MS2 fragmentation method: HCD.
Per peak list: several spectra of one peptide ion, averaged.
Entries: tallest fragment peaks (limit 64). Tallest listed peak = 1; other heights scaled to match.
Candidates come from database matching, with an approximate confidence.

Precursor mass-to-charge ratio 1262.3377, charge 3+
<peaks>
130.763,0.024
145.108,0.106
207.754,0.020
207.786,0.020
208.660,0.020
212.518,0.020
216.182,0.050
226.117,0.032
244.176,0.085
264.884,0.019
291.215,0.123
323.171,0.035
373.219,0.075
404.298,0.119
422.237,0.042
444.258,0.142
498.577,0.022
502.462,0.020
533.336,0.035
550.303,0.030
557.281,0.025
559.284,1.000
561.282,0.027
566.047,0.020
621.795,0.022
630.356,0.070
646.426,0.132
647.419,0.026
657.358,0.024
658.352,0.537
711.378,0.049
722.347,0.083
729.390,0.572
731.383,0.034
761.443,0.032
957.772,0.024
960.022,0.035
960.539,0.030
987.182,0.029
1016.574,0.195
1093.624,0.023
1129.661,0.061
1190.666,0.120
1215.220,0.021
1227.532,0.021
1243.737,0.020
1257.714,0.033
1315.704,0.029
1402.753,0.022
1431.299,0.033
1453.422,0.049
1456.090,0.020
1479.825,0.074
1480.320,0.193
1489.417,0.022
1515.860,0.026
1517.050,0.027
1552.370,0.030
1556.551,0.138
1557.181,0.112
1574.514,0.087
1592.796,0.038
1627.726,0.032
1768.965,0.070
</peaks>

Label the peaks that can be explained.
y1 = 291.215 | y2 = 404.298 | y3 = 533.336 | y4 = 646.426 | y5 = 761.443 | y8 = 1016.574 | y9 = 1129.661 | y10 = 1257.714 | y15 = 1768.965 | b1 = 244.176 | b2 = 373.219 | b3 = 444.258 | b4 = 559.284 | b5 = 658.352 | b6 = 729.390 | y24-H3PO4 2+ = 1431.299 | y25-H3PO4 2+ = 1479.825 | b6-H2O = 711.378 | b16-H3PO4 2+ = 960.022 | a1 = 216.182 | a5 = 630.356 | int PQ = 226.117 | int PPQ = 323.171 | int PPQV = 422.237 | int PPQVQ = 550.303 | whole tag = 145.108 | y4 M+1 = 647.419 | b16-H3PO4 2+ M+1 = 960.539 | y25-H3PO4 2+ M+1 = 1480.320

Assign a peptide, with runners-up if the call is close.
(+144.10)-VEADVAPPQVQGDLK(+144.10)T(+79.97)PDLSVQLPSADLELK(+144.10)
Est. probability: 95%
Close rivals: nothing close